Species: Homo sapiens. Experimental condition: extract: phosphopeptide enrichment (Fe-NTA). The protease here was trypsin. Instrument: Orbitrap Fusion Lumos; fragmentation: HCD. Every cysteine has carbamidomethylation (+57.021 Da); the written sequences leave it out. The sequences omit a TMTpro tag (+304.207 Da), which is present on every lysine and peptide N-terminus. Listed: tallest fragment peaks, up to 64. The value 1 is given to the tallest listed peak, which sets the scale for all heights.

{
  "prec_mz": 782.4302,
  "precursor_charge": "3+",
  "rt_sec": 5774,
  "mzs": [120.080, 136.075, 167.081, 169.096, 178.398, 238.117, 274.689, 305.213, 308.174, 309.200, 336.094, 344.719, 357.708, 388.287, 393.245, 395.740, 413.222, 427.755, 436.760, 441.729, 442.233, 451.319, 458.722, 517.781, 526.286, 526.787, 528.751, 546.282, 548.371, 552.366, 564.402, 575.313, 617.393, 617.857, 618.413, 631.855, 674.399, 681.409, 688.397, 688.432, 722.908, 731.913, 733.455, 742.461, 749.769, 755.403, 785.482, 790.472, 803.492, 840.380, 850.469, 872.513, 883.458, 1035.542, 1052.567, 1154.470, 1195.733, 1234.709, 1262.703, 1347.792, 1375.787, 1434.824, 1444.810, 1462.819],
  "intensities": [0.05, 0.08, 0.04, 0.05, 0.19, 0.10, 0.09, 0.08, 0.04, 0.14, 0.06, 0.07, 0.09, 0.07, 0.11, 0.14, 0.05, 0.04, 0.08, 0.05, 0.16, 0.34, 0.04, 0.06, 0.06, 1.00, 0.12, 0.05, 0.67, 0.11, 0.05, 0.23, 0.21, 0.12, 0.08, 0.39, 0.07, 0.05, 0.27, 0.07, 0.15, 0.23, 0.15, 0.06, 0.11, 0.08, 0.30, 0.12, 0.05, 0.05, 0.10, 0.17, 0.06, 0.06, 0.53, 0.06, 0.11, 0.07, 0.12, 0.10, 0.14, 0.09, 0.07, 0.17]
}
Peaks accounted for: y1 +K 451.319, y2 +P 548.371, y2++ 274.689, y5 +PAS(ph) 883.458, y5++ 442.233, b4 790.472, b4++ 395.740, b6 +FD 1052.567, b6++ 526.787, b7++ +P 575.313, b8 +L 1262.703, b8++ 631.855, b9 +L 1375.787, b9++ 688.397, b10 +S 1462.819, b10++ 731.913, y3-H3PO4 617.393, y3-H3PO4++ 309.200, y4-H3PO4 688.432, y4-H3PO4++ 344.719, y5-H3PO4 785.482, y5-H3PO4++ 393.245, y6-H3PO4 872.513, y6-H3PO4++ 436.760, y9-H3PO4 1195.733, b6-NH3 1035.542, b6-H2O++ 517.781, b10-H2O 1444.810, b10-H2O++ 722.908, b13-H3PO4++ 850.469, a8 1234.709, a9 1347.792, a10 1434.824, parent-H3PO4+++ 749.769, int PA 169.096, int PAS(ph) 336.094, Imm-F 120.080, cleaved tag 305.213
Call: RTLDFDPLLSPAS(ph)PK
Probability correct: 0.99
Close rivals: n/a
Modifications: phosphorylation on S13
Elemental formula: C91[13C]14H172N21[15N]4O32P
Calculated monoisotopic mass: 2344.2689 Da
Error: -0.1 ppm
Explained intensity: 78%
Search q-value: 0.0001
Protein: Akirin-2 (AKIRIN2, Q53H80)